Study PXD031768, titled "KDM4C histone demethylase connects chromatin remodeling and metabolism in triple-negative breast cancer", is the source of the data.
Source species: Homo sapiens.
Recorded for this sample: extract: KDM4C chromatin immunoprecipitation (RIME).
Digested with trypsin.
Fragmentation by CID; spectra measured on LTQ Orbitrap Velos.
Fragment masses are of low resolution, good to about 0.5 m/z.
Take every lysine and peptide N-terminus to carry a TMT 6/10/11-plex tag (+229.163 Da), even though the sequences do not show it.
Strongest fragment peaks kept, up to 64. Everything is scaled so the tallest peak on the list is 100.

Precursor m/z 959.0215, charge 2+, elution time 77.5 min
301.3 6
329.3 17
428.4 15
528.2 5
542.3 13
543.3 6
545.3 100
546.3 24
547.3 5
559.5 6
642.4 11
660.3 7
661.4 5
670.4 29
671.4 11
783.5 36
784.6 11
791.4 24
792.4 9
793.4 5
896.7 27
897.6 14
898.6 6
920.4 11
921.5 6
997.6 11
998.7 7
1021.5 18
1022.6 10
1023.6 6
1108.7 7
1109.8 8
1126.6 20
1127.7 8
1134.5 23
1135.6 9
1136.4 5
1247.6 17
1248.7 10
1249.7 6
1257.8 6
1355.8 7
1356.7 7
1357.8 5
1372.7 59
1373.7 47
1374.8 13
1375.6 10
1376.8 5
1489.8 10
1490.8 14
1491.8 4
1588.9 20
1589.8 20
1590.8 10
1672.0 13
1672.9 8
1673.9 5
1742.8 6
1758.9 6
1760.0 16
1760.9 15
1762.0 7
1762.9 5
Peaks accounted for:
545.3,y5+
1372.7,b10+
1373.7,b10+ isotope
783.5,b5+
670.4,b4+
896.7,b6+
791.4,y7+
546.3,y5+ isotope
1134.5,y10+
1588.9,y14+
1126.6,b8+
1589.8,y14+ isotope
1021.5,y9+
329.3,b1+
1247.6,y11+
428.4,b2+
897.6,b6+ isotope
542.3,b3+
1672.0,b13+
671.4,b4+ isotope
997.6,b7+
784.6,b5+ isotope
920.4,y8+
642.4,a4+
1248.7,y11+ isotope
1022.6,y9+ isotope
1489.8,y13+
792.4,y7+ isotope
1135.6,y10+ isotope
1672.9,b13+ isotope
1127.7,b8+ isotope
660.3,y6+
1108.7,b8-H2O+
1355.8,b10-NH3+
998.7,b7+ isotope
1356.7,b10-NH3+ isotope
1742.8,b14+
301.3,a1+
1257.8,b9+
543.3,b3+ isotope
921.5,y8+ isotope
528.2,y5-NH3+
Matches:
#1 VVNQLLTEMDGLEAR	99%
PTMs: only the fixed ones
Molecular formula: C79[13C]4H142N21[15N]O27S
Share of listed intensity explained: 81%
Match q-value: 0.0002
Protein match: Nuclear valosin-containing protein-like (NVL, O15381)
Organism: Homo sapiens
Measured neutral mass: 1916.028 Da
Order taken from the database: G11-E13